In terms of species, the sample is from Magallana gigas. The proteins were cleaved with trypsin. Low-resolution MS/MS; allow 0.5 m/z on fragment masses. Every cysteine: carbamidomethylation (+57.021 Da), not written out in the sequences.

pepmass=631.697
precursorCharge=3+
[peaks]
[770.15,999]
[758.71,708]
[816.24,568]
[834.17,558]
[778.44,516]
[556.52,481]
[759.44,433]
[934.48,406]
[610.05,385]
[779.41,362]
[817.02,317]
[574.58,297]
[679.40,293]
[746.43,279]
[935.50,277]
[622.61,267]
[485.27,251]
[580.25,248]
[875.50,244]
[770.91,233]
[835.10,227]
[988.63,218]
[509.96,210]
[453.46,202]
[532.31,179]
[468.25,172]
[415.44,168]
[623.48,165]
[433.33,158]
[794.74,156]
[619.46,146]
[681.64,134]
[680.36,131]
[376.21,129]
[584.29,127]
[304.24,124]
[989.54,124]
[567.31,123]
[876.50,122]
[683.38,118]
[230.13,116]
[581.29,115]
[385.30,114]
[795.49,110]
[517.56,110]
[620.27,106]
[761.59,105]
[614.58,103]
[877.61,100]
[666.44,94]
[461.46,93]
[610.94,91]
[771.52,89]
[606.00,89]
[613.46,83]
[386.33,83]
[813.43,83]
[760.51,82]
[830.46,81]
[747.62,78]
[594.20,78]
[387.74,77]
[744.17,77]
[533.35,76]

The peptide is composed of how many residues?
Residues: 16.

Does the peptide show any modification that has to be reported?
No modification to report.

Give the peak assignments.
385.30 [y3+ +PIR], 532.31 [y4+ +F], 746.43 [y6+ +IT], 875.50 [y7+ +E], 988.63 [y8+ +I], 770.15 [y13++], 834.17 [y14++ +K], 556.52 [y14+++], 594.20 [y15+++ +I], 387.74 [b7++], 453.46 [b8++ +M], 509.96 [b9++ +I], 574.58 [b10++ +E], 681.64 [b12++ +IT], 619.46 [b6-H2O+], 533.35 [y4+ isotope], 747.62 [y6+ isotope], 876.50 [y7+ isotope], 989.54 [y8+ isotope]

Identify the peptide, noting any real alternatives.
IIKPANHMIEITFPIR - 0.99

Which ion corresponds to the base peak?
m/z 770.15 corresponds to y13++, i.e. the last 13 residues (PANHMIEITFPIR), charge 2+.

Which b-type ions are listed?
b7, b8, b9, b10 and b12.

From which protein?
glutamate dehydrogenase [NAD(P)(+)] (CGI_10017227, K1QRQ2), residues 91 to 106.

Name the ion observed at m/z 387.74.
You are looking at b7++ at m/z 387.74, which corresponds to the first 7 residues (IIKPANH), charge 2+.